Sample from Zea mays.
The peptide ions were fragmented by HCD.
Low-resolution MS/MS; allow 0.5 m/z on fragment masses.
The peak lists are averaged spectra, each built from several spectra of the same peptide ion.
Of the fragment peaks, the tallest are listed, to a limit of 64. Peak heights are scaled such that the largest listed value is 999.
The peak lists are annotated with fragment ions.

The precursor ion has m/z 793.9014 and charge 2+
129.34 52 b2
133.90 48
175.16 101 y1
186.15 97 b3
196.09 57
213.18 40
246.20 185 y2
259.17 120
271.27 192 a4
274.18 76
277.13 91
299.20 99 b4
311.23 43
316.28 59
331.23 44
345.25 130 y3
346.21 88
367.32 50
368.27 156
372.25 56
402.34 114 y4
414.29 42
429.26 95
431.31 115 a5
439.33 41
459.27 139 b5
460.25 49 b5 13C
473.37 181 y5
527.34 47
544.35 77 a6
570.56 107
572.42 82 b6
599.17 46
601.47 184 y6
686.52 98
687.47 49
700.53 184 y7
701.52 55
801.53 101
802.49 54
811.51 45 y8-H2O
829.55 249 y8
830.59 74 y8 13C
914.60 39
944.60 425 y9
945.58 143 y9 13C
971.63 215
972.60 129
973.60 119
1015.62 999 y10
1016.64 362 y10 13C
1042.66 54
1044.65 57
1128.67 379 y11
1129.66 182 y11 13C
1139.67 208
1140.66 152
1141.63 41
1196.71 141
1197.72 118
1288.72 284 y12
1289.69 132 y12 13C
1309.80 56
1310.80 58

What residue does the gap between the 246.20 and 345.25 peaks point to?
The step is 99.05; valine (V) has residue mass 99.07 and matches it.

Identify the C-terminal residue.
Arginine (R).

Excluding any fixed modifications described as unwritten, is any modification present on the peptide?
Yes. Modification list: carbamidomethylation on C5.

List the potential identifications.
AGGLC[Carbamidomethyl]IADEVQAGVAR, probability 99%

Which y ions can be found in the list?
y1, y2, y3, y4, y5, y6, y7, y8, y9, y10, y11 and y12.